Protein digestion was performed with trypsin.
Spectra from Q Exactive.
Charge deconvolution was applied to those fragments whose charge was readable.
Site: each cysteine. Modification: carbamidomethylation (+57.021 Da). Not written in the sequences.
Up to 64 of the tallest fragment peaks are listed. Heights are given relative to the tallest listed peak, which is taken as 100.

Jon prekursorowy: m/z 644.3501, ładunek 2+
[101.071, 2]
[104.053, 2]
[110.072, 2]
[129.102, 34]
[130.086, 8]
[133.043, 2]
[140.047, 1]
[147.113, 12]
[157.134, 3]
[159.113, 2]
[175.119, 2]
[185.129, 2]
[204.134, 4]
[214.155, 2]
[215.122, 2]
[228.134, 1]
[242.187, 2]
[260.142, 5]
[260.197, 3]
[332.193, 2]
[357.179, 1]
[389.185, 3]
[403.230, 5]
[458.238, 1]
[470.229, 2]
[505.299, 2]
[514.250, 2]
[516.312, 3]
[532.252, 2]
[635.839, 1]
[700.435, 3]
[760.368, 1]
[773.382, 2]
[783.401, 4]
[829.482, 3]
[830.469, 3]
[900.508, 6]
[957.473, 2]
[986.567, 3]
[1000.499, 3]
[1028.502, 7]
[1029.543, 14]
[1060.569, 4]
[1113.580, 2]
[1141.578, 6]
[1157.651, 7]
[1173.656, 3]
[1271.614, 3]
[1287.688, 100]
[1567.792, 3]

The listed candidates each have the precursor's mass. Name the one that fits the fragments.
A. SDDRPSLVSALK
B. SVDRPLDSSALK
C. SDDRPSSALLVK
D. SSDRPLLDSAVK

Answer: B
The matched b and y ions number 5 for A, 10 for B, 2 for C and 2 for D.

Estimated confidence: very strong
Peak assignments:
  1287.69 p
  129.10 y_1-H2O
  147.11 y_1
  130.09 y_1-NH3
  1028.50 b_10
  1141.58 b_11
  783.40 b_7
  986.57 y_9
  260.20 y_2
  830.47 y_8
  470.23 b_9-H2O(2+)
  505.30 y_5
  957.47 b_9
  159.11 a_2
  242.19 y_2-H2O
  635.84 p-NH3(2+)
  458.24 b_4